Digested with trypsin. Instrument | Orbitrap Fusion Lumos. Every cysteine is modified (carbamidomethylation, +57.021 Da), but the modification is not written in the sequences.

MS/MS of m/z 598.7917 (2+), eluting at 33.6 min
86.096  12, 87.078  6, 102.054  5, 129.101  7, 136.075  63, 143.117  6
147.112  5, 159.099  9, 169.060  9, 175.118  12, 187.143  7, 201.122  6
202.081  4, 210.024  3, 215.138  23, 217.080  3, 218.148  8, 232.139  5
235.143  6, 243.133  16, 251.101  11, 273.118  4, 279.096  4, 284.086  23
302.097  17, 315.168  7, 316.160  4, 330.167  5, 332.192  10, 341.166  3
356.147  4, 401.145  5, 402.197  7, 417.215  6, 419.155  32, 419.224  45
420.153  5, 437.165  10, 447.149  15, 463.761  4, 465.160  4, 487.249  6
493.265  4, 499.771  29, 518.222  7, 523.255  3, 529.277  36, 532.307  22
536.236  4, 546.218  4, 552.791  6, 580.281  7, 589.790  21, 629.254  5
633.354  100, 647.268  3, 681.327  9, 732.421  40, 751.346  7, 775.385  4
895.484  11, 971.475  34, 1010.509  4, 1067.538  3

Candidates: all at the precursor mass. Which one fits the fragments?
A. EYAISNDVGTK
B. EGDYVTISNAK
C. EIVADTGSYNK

B: EGDYVTISNAK. Series b and y, matched ions: 3 for A, 12 for B and 3 for C.

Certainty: confident, 99%
Matched peaks:
imm. L/I: 86.10
a1: 102.05
y1-H2O: 129.10
imm. Y: 136.08
y1: 147.11
b2-H2O: 169.06
TI-CO internal: 187.14
y2-NH3: 201.12
SN internal: 202.08
TI internal: 215.14
y2: 218.15
DY-CO internal: 251.10
SNA internal: 273.12
DY internal: 279.10
b3-H2O: 284.09
b3: 302.10
y3-NH3: 315.17
y3: 332.19
y4-NH3: 402.20
y4: 419.22
a4: 437.17
b4-H2O: 447.15
b4: 465.16
y5: 532.31
b5-H2O: 546.22
parent-H2O²⁺: 589.79
y6: 633.35
b6-H2O: 647.27
y7: 732.42
y8: 895.48
y9: 1010.51
y10: 1067.54